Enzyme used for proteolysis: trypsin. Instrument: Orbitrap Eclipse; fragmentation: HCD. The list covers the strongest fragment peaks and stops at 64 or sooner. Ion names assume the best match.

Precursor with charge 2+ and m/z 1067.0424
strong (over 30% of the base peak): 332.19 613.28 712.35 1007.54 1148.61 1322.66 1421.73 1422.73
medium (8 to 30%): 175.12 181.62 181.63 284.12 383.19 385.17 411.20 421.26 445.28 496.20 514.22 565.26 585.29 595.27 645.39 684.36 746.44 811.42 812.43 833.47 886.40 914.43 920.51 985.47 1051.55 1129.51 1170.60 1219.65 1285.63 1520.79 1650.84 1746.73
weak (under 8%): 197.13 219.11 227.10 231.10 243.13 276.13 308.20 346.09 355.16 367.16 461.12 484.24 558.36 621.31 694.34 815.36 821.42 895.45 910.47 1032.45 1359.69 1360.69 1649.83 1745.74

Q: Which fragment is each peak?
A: y1+ (175.12), b2+ (197.13), int. TE (231.10), int. PAD (284.12), b4+ (383.19), int. PADT (385.17), y3+ (421.26), b5+ (484.24), int. PADTE (514.22), a6+ (585.29), b6-H2O+ (595.27), b6+ (613.28), a7+ (684.36), b7-H2O+ (694.34), b7+ (712.35), b8+ (811.42), y6+ (812.43), b9+ (914.43), b10+ (985.47), y9+ (1051.55), y10+ (1148.61), y11+ (1219.65), y12+ (1322.66), y13+ (1421.73), y13+ 13C (1422.73), y14+ (1520.79), y15+ (1649.83), y15+ 13C (1650.84)

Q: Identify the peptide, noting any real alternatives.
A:
1) VPADTEVVCAPPAAYIDFVR (near certain, 99%)

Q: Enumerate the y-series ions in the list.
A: y1, y3, y6, y9, y10, y11, y12, y13, y14 and y15.